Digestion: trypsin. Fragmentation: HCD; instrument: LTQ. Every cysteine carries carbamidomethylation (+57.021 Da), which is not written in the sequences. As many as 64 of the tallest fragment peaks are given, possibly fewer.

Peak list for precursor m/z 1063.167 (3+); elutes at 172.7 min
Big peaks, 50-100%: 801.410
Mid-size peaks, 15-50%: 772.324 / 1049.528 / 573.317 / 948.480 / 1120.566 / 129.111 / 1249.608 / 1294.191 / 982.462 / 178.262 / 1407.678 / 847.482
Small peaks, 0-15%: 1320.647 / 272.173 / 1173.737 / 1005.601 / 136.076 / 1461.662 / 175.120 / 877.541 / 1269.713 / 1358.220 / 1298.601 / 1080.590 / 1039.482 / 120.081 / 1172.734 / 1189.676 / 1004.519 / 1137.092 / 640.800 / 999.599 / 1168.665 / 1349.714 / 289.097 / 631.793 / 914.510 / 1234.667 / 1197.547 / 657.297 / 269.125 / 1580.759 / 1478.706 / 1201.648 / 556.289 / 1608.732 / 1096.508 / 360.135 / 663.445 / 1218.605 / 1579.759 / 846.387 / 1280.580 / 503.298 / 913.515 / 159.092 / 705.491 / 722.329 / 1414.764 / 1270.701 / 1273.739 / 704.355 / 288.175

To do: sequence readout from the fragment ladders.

Precursor (3+) at m/z 1063.167: neutral mass 3186.479 Da.

The y series is read from the C-terminus and starts from water plus a proton (19.018):
y1 175.120: +156.102 = R
y2 272.173: +97.053 = P
y(n) 573.317: +301.144 = a gap, not read here
y(n) 704.355: +131.038 = M
y(n) 801.410: +97.055 = P
y(n) 948.480: +147.070 = F
y(n) 1049.528: +101.048 = T
y(n) 1120.566: +71.038 = A
y(n) 1249.608: +129.042 = E
y(n) 1320.647: +71.039 = A
y(n) 1407.678: +87.031 = S
y(n) 1478.706: +71.028 = A
y(n) 1579.759: +101.053 = T
MH+ - last y ion: 1607.73 = a gap, not read here

b ladder from the N-terminus, baseline proton = 1.007:
b(n) 657.297: +656.290 = a gap, not read here
b(n) 772.324: +115.027 = D
b(n) 982.462: +210.138 = perhaps L/I + P (order unknown)
b(n) 1039.482: +57.020 = G
b(n) 1096.508: +57.026 = G
b(n) 1197.547: +101.039 = T
b(n) 1298.601: +101.054 = T
b(n) 1461.662: +163.061 = Y
b(n) 1608.732: +147.070 = F

What the steps support is [gap 656.290]D[gap 210.138]GGTTYFTASAEATFPM[gap 301.144]PR; they leave the rest open.

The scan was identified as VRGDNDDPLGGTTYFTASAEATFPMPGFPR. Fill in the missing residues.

656.290 Da is VRGDND, whose residues add up to 656.288.
210.138 Da is PL, whose residues add up to 210.137.
301.144 Da is PGF, whose residues add up to 301.143.
Whole peptide: calculated 3186.472 Da, measured 3186.479.

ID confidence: near certain
Fragment matches:
* 175.12 = y1
* 272.17 = y2
* 573.32 = y5
* 704.36 = y6
* 801.41 = y7
* 948.48 = y8
* 1049.53 = y9
* 1120.57 = y10
* 1249.61 = y11
* 1320.65 = y12
* 1407.68 = y13
* 1478.71 = y14
* 1579.76 = y15
* 657.30 = b6
* 772.32 = b7
* 982.46 = b9
* 1039.48 = b10
* 1096.51 = b11
* 1197.55 = b12
* 1298.60 = b13
* 1461.66 = b14
* 1608.73 = b15
* 556.29 = y5-NH3
* 1280.58 = b13-H2O
* 640.80 = b13-H2O++
* 722.33 = b14-H2O++
* 846.39 = b16-H2O++
* 120.08 = immonium F
* 136.08 = immonium Y
* 1580.76 = y15 M+1